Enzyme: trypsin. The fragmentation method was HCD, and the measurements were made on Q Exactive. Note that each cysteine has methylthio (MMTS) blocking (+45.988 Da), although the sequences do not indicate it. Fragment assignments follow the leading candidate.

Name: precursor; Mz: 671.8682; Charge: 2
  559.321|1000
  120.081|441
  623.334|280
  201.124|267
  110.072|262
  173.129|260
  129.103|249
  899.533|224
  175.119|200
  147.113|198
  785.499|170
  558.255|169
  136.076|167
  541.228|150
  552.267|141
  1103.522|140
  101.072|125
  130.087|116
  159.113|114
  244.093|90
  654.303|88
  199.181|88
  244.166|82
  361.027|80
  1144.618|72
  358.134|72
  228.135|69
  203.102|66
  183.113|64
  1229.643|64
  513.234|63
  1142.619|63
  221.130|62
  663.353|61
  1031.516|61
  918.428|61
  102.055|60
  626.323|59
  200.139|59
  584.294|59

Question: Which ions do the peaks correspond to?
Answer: Imm-Q (101.072), a2 (173.129), y1 (175.119), b2-H2O (183.113), int(NI-CO) (200.139), b2 (201.124), int(NI) (228.135), int(DQ) (244.093), b5-NH3 (541.228), b5 (558.255), y5 (559.321), p-NH3^2 (663.353), y8 (899.533), y10 (1142.619), y11 (1229.643)

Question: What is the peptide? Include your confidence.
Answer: ISDQNIIPSVTR (high)

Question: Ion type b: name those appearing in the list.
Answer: b2 and b5.

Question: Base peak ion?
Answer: Peak m/z 559.321 -> y5: the last 5 residues (PSVTR), charge 1+.

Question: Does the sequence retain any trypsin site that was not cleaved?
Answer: Zero.